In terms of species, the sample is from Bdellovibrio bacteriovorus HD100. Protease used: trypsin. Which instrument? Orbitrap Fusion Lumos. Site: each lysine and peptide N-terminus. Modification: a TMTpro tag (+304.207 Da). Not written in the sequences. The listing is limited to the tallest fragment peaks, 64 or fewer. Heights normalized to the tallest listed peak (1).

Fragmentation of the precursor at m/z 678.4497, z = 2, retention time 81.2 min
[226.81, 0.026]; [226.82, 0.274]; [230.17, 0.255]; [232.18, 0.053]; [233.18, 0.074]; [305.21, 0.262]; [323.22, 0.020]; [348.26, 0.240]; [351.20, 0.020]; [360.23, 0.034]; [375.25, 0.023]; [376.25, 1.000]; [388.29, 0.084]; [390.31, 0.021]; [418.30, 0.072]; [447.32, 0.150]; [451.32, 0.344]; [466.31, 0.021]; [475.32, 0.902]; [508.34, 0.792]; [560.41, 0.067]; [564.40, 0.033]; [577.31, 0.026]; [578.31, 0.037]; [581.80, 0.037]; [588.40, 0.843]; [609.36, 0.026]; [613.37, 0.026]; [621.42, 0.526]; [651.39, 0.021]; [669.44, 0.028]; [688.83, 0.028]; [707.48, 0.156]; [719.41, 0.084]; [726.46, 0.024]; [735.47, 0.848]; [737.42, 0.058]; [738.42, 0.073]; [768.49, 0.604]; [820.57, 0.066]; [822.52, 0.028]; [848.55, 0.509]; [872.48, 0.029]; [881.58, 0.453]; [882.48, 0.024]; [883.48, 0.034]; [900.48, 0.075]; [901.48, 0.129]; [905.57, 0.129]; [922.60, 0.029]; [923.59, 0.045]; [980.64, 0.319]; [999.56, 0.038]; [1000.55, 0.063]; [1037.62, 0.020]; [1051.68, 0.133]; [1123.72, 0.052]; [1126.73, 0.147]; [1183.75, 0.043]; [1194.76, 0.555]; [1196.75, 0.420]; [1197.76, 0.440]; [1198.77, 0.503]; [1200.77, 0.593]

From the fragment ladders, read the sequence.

Converting the precursor at m/z 678.4497 (2+) to neutral mass gives 1354.885 Da.

The y series is read from the C-terminus and starts from water plus a proton (19.018):
y1 451.32: +432.30 = K(+304.21)
y2 508.34: +57.02 = G
y3 621.42: +113.08 = L/I
y4 768.49: +147.07 = F
y5 881.58: +113.09 = L/I
y6 980.64: +99.06 = V
From: last y ion; to: whole peptide (MH+); difference: 375.25 = A with the terminal +304.21

Here is the b series, read from the N-terminus and starting from a proton (1.007):
b1 376.25: +375.24 = A with the terminal +304.21
b2 475.32: +99.07 = V
b3 588.40: +113.08 = L/I
b4 735.47: +147.07 = F
b5 848.55: +113.08 = L/I
b6 905.57: +57.02 = G
Between the last b ion and the whole peptide (MH+ - H2O): 432.31 = K(+304.21)

Match = AVLFLGK, mass (calc.) = 1354.883 Da. Telling L from I takes more than these masses.

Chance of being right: 99%
Annotated peaks: 451.32 y1, 508.34 y2, 621.42 y3, 768.49 y4, 881.58 y5, 980.64 y6, 376.25 b1, 475.32 b2, 588.40 b3, 735.47 b4, 848.55 b5, 905.57 b6, 348.26 a1, 447.32 a2, 560.41 a3, 707.48 a4, 669.44 parent-H2O++, 360.23 int. VLF, 305.21 whole tag